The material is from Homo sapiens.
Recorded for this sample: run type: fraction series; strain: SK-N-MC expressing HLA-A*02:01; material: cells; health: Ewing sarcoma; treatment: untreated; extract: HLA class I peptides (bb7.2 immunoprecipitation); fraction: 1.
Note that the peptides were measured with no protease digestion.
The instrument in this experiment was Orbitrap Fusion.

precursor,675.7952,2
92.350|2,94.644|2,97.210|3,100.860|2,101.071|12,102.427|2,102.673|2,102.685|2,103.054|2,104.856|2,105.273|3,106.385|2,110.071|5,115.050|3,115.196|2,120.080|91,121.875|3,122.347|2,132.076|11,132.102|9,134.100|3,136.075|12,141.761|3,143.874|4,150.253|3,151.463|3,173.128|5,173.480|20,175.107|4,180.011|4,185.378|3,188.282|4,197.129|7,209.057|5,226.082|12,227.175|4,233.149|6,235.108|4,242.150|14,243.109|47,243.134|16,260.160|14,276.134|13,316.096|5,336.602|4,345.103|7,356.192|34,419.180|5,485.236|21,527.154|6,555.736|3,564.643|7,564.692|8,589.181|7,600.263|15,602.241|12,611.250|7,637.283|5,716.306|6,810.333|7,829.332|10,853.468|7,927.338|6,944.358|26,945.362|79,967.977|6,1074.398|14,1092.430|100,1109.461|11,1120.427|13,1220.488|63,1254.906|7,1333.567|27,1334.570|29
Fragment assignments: 132.102 [y1] | 260.160 [y2] | 637.283 [y5] | 243.109 [b2] | 356.192 [b3] | 485.236 [b4] | 600.263 [b5] | 829.332 [b7] | 944.358 [b8] | 242.150 [y2-H2O] | 243.134 [y2-NH3] | 226.082 [b2-NH3] | 927.338 [b8-NH3] | 1074.398 [b9-NH3] | 345.103 [internal DND] | 101.071 [immonium Q] | 120.080 [immonium F]
Best hit: NQIEDNDDFQL, high, 99%
Modified residues: none; Molecular formula: C56H83N15O24; Precursor error: +1.7 ppm; Explained intensity: 38%; Bond coverage: 9 of 10; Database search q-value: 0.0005; Protein match: Shugoshin 2 (SGO2, Q562F6); Position in protein: 346-356; Taxon: Homo sapiens; Measured neutral mass: 1349.576 Da